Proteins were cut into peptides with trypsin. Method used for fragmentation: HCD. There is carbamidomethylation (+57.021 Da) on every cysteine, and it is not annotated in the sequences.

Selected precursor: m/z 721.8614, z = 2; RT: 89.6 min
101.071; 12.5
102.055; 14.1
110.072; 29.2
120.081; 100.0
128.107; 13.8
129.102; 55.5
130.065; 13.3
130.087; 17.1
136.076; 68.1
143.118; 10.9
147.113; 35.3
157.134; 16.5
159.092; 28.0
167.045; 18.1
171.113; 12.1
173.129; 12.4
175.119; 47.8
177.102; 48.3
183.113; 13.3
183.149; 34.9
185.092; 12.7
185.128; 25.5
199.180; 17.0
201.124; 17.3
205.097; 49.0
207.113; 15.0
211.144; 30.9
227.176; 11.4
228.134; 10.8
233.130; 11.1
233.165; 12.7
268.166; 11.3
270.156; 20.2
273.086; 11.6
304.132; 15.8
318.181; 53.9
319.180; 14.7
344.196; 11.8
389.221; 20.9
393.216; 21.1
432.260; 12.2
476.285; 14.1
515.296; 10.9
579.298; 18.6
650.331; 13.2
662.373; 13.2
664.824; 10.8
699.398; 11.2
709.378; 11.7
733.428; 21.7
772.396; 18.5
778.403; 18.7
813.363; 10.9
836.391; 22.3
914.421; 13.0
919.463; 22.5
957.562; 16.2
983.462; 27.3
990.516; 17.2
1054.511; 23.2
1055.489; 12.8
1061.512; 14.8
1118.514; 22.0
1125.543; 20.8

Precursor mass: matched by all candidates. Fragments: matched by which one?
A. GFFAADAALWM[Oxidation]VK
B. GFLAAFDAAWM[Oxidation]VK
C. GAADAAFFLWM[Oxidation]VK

B.

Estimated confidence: 0.99
Fragment assignments: imm F (120.08), y1-H2O+ (129.10), y1-NH3+ (130.09), y1+ (147.11), imm W (159.09), a2+ (177.10), b2+ (205.10), b3+ (318.18), b4+ (389.22), y3+ (393.22), y4-CH4SO+ (515.30), y4+ (579.30), y5+ (650.33), y7-CH4SO+ (772.40), y7+ (836.39), y8-CH4SO+ (919.46), y8+ (983.46), y9+ (1054.51), y10+ (1125.54)